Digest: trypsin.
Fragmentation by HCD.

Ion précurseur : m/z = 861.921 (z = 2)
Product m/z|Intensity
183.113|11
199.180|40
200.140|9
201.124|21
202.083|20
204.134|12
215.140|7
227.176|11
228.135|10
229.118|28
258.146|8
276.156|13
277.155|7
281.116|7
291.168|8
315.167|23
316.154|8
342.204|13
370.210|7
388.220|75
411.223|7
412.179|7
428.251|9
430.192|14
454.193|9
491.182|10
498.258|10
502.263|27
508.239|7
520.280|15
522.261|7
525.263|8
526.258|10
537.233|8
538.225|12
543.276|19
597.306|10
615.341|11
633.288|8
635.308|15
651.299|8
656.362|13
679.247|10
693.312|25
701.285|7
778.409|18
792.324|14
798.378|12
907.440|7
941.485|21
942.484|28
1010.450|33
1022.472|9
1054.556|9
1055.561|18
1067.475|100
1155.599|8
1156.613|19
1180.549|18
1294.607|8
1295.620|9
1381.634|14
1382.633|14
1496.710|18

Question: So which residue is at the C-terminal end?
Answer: Lysine (K)

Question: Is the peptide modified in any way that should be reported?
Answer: Modifications to report: none.

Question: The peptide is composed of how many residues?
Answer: Residues: 15.

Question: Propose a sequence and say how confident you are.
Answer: IDISNIGPDYDMIEK
Match probability: 99%

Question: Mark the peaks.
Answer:
201.124,a2
229.118,b2
258.146,y2-H2O
276.156,y2
315.167,ISN internal
342.204,b3
411.223,b4-H2O
428.251,ISNI internal
430.192,DISN internal
502.263,y4-H2O
520.280,y4
525.263,b5-H2O
526.258,b5-NH3
543.276,b5
635.308,y5
656.362,b6
798.378,y6
907.440,b9-H2O
1010.450,y8
1067.475,y9
1180.549,y10
1294.607,y11
1295.620,y11 M+1
1381.634,y12
1382.633,y12 M+1

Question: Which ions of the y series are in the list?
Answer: y2, y4, y5, y6, y8, y9, y10, y11 and y12.

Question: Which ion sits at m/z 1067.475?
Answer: At m/z 1067.475 the ion is y9, which denotes the last 9 residues (GPDYDMIEK), charge 1+.

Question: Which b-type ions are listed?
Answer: b2, b3, b5 and b6.

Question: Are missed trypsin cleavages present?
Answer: There are none.